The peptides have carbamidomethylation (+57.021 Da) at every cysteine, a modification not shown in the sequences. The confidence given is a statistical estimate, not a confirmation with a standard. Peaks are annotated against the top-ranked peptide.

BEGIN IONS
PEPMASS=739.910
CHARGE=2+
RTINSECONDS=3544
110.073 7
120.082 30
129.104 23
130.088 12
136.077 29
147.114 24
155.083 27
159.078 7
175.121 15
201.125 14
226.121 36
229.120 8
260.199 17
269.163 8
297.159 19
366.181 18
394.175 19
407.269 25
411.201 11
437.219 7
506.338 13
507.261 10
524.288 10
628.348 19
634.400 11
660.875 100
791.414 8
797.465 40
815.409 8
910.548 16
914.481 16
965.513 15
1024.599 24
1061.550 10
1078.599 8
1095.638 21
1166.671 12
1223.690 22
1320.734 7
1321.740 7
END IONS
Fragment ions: 147.11 y1 | 260.20 y2 | 407.27 y3 | 506.34 y4 | 634.40 y5 | 797.47 y6 | 910.55 y7 | 1024.60 y8 | 1095.64 y9 | 1166.67 y10 | 1223.69 y11 | 1320.73 y12 | 660.88 y12^2 | 159.08 b2 | 129.10 y1-H2O | 130.09 y1-NH3 | 1078.60 y9-NH3 | 366.18 b5-H2O | 437.22 b6-H2O | 155.08 internal PG | 226.12 internal PGA | 297.16 internal PGAA | 411.20 internal PGAAN | 524.29 internal PGAANL | 120.08 imm(F) | 136.08 imm(Y) | 1321.74 y12 M+1
Assignment: GTPGAANLYQVFIK, almost certain, 99%
Mods: none | Molecular formula: C69H107N17O19 | Calculated monoisotopic mass: 1477.7929 Da | Share of listed intensity explained: 79% | Cleavages seen: 12 of 13

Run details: The sample is from Homo sapiens. Fragmentation was done with HCD.